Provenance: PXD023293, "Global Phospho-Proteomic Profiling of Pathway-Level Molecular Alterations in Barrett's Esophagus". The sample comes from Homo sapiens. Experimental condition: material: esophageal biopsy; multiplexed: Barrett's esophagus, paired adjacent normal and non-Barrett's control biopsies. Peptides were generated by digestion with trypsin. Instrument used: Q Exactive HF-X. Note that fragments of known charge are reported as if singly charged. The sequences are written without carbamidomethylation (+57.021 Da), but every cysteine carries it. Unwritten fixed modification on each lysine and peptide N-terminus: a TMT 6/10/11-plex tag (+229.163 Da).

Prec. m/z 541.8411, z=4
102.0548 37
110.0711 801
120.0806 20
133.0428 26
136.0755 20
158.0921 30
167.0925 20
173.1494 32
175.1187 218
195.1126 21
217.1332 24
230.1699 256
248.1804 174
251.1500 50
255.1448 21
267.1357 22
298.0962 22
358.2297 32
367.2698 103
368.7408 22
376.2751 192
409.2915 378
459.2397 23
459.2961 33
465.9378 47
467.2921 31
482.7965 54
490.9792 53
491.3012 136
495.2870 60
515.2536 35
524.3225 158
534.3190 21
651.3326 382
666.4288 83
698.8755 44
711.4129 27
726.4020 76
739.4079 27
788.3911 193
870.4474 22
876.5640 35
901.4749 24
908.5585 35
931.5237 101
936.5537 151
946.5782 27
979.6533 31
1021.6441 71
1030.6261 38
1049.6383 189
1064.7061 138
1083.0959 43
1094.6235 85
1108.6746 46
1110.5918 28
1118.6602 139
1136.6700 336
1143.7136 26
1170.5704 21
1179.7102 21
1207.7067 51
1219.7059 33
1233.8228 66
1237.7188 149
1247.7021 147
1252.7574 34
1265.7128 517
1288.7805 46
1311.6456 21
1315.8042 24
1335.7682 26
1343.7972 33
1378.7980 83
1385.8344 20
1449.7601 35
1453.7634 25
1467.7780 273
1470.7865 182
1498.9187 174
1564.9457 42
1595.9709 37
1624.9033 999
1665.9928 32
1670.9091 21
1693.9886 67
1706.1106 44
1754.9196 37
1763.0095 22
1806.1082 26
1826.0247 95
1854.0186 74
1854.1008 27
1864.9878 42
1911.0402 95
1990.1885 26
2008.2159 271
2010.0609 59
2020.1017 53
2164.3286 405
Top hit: NDKDKPLPPLLAR
P(correct): 0.90
Chemical formula: C90[13C]12H173N22[15N]3O25; Theoretical neutral mass: 2163.3348 Da; Share of listed intensity explained: 16%; Backbone bonds with an ion: 8 of 12; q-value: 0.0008; From protein: Chromodomain-helicase-DNA-binding protein 4 (CHD4, Q14839); Location: 1394-1406; Order not fixed by the main ion series: N1-D2, K3-D4, P9-L10, L11-A12
Identified fragments: 158.09: y1-NH3 | 175.12: y1 | 230.17: intact tag | 459.24: b2 | 666.43: y6 | 876.56: y8 | 931.52: b4 | 1233.82: y9 | 1288.78: b5 | 1385.83: b6 | 1498.92: b7 | 1595.97: b8 | 1706.11: y11 | 1806.11: b10 | 2164.33: precursor